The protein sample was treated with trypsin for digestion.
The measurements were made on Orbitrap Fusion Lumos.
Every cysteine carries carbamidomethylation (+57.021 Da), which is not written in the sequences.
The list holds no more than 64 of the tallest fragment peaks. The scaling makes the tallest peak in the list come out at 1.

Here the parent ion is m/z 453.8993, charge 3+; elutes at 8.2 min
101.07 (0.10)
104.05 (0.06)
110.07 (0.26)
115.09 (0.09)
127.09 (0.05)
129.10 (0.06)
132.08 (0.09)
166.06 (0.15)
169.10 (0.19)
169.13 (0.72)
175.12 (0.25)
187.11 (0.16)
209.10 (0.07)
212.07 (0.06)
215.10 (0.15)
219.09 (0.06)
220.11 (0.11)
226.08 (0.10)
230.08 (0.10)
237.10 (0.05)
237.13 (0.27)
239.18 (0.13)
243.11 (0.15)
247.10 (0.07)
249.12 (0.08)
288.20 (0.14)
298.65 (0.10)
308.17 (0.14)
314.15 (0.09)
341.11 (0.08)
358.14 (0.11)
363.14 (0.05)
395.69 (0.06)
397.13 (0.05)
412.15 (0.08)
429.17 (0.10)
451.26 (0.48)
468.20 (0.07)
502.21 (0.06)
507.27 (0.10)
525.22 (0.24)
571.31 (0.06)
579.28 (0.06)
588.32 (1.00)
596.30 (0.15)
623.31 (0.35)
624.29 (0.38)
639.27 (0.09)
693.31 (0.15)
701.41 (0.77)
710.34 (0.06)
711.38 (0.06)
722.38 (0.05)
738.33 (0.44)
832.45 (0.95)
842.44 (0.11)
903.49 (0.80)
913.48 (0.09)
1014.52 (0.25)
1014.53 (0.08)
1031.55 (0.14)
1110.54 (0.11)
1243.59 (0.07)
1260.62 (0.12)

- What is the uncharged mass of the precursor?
  1358.676 Da. Working: subtract the proton mass 1.00728 from the m/z, then multiply by 3.

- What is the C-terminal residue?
  Arginine, i.e. R.

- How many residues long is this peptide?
  It contains 11 residues.

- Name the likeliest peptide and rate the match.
  VDNQAMLHYIR
Estimated confidence: 99%

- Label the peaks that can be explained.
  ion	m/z
Imm-Q	101.07
Imm-M	104.05
Imm-H	110.07
y1	175.12
a2	187.11
b2	215.10
int DN	230.08
int NQ	243.11
y2	288.20
int NQA	314.15
int DNQA	429.17
y3	451.26
y4	588.32
y5	701.41
y6	832.45
y7	903.49
y8-NH3	1014.52
y8	1031.55
y10-NH3	1243.59
y10	1260.62

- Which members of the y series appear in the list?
  y1, y2, y3, y4, y5, y6, y7, y8 and y10.

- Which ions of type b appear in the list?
  b2.

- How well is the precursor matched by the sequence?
  Taking 453.8994 as the calculated m/z, the error equals -0.3 ppm.

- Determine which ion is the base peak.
  m/z 588.32 is y4: the last 4 residues (HYIR), charge 1+.